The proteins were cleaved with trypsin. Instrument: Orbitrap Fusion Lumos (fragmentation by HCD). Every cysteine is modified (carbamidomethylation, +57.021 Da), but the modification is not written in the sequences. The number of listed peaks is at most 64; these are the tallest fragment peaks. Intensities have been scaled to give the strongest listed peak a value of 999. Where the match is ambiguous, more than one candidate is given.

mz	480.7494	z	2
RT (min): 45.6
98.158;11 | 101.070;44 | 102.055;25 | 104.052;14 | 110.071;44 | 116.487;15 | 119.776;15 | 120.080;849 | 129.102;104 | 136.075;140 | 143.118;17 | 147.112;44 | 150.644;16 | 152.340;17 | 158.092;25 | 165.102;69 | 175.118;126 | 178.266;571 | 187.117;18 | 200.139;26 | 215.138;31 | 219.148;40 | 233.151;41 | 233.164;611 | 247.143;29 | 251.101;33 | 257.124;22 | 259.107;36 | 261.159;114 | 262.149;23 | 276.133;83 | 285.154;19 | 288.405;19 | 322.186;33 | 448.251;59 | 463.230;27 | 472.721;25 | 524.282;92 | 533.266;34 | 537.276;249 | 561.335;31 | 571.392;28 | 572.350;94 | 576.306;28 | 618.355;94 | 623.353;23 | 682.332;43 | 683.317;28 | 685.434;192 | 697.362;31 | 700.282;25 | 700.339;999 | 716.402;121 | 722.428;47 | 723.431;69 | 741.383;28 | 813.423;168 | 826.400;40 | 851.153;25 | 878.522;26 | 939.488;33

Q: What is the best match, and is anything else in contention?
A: FLYSQFR [0.98]

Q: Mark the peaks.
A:
y1 175.118
y2 322.186
y4 537.276
y5 700.339
y6 813.423
b2 261.159
y1-17 158.092
y5-18 682.332
y5-17 683.317
a2 233.164
internal YS 251.101
internal QF 276.133
Q immonium 101.070
F immonium 120.080
Y immonium 136.075

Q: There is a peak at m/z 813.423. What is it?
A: The m/z 813.423 peak is y6, meaning the last 6 residues (LYSQFR), charge 1+.